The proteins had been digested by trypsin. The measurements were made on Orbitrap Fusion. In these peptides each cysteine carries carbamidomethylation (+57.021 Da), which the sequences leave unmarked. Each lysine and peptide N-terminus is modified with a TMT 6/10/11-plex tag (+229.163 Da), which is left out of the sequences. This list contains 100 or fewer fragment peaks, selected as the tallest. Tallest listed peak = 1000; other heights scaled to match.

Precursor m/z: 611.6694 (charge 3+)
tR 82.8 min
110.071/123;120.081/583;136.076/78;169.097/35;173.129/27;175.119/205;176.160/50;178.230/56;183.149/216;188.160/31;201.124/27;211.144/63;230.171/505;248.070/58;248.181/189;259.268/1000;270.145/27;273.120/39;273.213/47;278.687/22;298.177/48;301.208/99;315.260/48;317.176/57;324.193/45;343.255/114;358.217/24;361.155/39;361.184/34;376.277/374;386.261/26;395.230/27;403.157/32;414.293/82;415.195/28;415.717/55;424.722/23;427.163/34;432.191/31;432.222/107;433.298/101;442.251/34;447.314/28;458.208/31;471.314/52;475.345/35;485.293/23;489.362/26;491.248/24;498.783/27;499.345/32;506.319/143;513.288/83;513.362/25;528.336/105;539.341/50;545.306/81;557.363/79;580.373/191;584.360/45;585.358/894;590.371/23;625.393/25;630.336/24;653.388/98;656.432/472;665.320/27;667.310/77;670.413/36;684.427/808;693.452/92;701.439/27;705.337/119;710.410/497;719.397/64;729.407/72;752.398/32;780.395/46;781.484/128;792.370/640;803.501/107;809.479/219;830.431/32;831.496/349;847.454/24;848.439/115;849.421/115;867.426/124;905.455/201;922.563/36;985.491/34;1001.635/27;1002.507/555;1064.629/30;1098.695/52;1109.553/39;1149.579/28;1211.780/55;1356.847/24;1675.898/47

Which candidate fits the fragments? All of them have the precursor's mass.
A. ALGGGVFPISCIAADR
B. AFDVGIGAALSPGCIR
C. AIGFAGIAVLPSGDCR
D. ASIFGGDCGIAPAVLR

The answer is A, ALGGGVFPISCIAADR. The matched b and y ions number 16 for A, 3 for B, 4 for C and 2 for D.

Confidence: 0.99
Identified fragments: {"175.119": "y1", "361.184": "y3", "432.222": "y4", "545.306": "y5", "705.337": "y6", "792.370": "y7", "905.455": "y8", "1002.507": "y9", "1149.579": "y10", "301.208": "b1", "414.293": "b2", "471.314": "b3", "528.336": "b4", "585.358": "b5", "684.427": "b6", "831.496": "b7", "273.120": "y2-NH3", "415.195": "y4-NH3", "273.213": "a1", "557.363": "a5", "656.432": "a6", "803.501": "a7", "173.129": "int. IS-CO", "183.149": "int. PI-CO", "201.124": "int. IS", "211.144": "int. PI", "248.070": "int. SC", "298.177": "int. PIS", "361.155": "int. ISC", "432.191": "int. SCIA", "458.208": "int. PISC", "120.081": "Imm-F", "230.171": "cleaved tag"}